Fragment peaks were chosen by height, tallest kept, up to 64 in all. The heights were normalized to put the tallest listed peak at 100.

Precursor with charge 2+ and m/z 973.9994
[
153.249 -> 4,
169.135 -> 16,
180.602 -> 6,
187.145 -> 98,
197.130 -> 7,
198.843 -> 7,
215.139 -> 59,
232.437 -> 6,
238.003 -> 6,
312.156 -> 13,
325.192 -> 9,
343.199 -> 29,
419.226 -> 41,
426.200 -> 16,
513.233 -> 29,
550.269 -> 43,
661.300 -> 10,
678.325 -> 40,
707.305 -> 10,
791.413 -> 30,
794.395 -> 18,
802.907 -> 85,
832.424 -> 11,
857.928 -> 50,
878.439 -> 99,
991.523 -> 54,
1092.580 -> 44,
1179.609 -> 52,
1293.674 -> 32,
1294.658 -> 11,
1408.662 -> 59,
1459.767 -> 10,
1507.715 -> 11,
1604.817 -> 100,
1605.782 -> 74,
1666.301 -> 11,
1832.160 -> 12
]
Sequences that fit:
- TLQPVDNSTISLQMGTNK	99%
Elemental formula: C81H139N23O30S
Bond coverage: 11 of 17
Protein match: Calponin-3 (CNN3, Q15417)
Residues: 234-251
Species: Homo sapiens
Observed mass: 1945.984 Da
Stretches of unproven order: T1-L2, P4-V5, D6-N7, G15-K18
Identified fragments: y4 419.226, y5 550.269, y6 678.325, y7 791.413, y8 878.439, y9 991.523, y10 1092.580, y11 1179.609, y13 1408.662, y15 1604.817, y15^2 802.907, b2 215.139, b3 343.199, y6-NH3 661.300, y15-NH3^2 794.395, y16-H2O^2 857.928, b2-H2O 197.130, b3-H2O 325.192, a2 187.145, int(PVD) 312.156, int(PVDN) 426.200, int(PVDNS) 513.233

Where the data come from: Organism: Homo sapiens. Ion dissociation was performed by HCD.